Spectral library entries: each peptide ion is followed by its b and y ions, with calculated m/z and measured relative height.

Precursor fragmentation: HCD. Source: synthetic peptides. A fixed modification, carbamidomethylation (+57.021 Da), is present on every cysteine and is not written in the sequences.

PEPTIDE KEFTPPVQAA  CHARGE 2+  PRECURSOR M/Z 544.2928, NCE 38
1. 161.0921/90 (y2)
2. 258.1448/18 (b2)
3. 289.1506/16 (y3)
4. 302.1605/41 (b5++)
5. 350.6869/29 (b6++)
6. 400.2211/2 (b7++)
7. 405.2133/12 (b3)
8. 485.2718/10 (y5)
9. 506.2609/100 (b4)
10. 582.3246/49 (y6)
11. 603.3137/88 (b5)
12. 799.4349/71 (b7)
13. 927.4935/16 (b8)

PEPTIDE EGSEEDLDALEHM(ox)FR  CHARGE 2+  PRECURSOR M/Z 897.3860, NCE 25
1. 175.1190/24 (y1)
2. 322.1874/24 (y2)
3. 403.1460/24 (b4)
4. 469.2228/29 (y3)
5. 532.1885/12 (b5)
6. 574.2819/12 (y9++)
7. 606.2817/71 (y4)
8. 631.7953/18 (y10++)
9. 647.2155/41 (b6)
10. 696.3167/29 (y11++)
11. 735.3243/82 (y5)
12. 760.2996/24 (b7)
13. 760.8380/29 (y12++)
14. 804.3539/35 (y13++)
15. 832.8647/41 (y14++)
16. 848.4083/65 (y6)
17. 875.3265/41 (b8)
18. 919.4454/100 (y7)
19. 946.3636/24 (b9)
20. 1034.4724/94 (y8)
21. 1059.4476/18 (b10)
22. 1147.5564/59 (y9)
23. 1188.4902/12 (b11)
24. 1262.5834/47 (y10)
25. 1325.5492/18 (b12)
26. 1391.6260/18 (y11)

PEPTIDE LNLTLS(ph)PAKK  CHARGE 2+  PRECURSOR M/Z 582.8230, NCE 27
1. 147.1128/26 (y1)
2. 228.1343/100 (b2)
3. 275.2078/7 (y2)
4. 341.2183/21 (b3)
5. 442.2660/14 (b4)
6. 443.2976/26 (y4)
7. 469.2596/22 (y8++)
8. 526.2810/49 (y9++)
9. 610.2960/14 (y5)
10. 723.3801/22 (y6)
11. 824.4277/54 (y7)
12. 937.5118/52 (y8)
13. 1018.5333/6 (b9)
14. 1051.5547/9 (y9)

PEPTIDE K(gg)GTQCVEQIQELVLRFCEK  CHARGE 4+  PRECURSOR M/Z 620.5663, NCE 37
1. 147.1128/48 (y1)
2. 265.1401/22 (b4++)
3. 276.1554/19 (y2)
4. 300.1666/29 (b2)
5. 345.1554/17 (b5++)
6. 394.6896/6 (b6++)
7. 401.2143/19 (b3)
8. 426.7234/6 (y6++)
9. 436.1860/16 (y3)
10. 476.2577/17 (y7++)
11. 529.2729/69 (b4)
12. 532.7997/24 (y8++)
13. 583.2545/26 (y4)
14. 597.3210/34 (y9++)
15. 661.3503/60 (y10++)
16. 689.3035/100 (b5)
17. 717.8923/54 (y11++)
18. 739.3556/54 (y5)
19. 781.9216/25 (y12++)
20. 788.3719/38 (b6)
21. 846.4429/36 (y13++)
22. 852.4396/76 (y6)
23. 917.4146/13 (b7)
24. 951.5081/73 (y7)
25. 1045.4731/10 (b8)
26. 1064.5922/66 (y8)
27. 1158.5571/9 (b9)
28. 1193.6348/70 (y9)
29. 1321.6932/43 (y10)
30. 1434.7773/10 (y11)

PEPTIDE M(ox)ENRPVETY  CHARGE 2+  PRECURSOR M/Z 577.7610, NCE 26
1. 182.0812/50 (y1)
2. 277.0853/5 (b2)
3. 283.1288/61 (y2)
4. 322.6447/3 (b5++)
5. 372.1789/7 (b6++)
6. 391.1282/2 (b3)
7. 412.1714/4 (y3)
8. 436.7002/29 (b7++)
9. 487.2240/32 (b8++)
10. 547.2293/18 (b4)
11. 608.2926/8 (y5)
12. 743.3505/42 (b6)
13. 764.3937/4 (y6)
14. 872.3931/100 (b7)
15. 878.4366/19 (y7)
16. 973.4407/38 (b8)
17. 1007.4792/5 (y8)

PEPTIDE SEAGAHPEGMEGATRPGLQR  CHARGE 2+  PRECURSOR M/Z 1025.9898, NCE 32
1. 175.1190/50 (y1)
2. 217.0819/7 (b2)
3. 303.1775/6 (y2)
4. 345.1405/8 (b4)
5. 416.1776/13 (b5)
6. 416.2616/4 (y3)
7. 553.2365/100 (b6)
8. 570.3358/64 (y5)
9. 636.8275/13 (y12++)
10. 650.2892/4 (b7)
11. 749.8752/56 (y14++)
12. 779.3318/39 (b8)
13. 818.4047/37 (y15++)
14. 836.3533/6 (b9)
15. 853.9232/8 (y16++)
16. 882.4339/11 (y17++)
17. 917.9525/95 (y18++)
18. 938.9340/4 (b19++)
19. 955.5432/34 (y9)
20. 967.3938/6 (b10)
21. 1084.5858/3 (y10)
22. 1096.4364/29 (b11)
23. 1153.4579/4 (b12)
24. 1272.6477/28 (y12)
25. 1401.6903/3 (y13)
26. 1498.7430/31 (y14)
27. 1635.7180/3 (b17)
28. 1876.8606/10 (b19)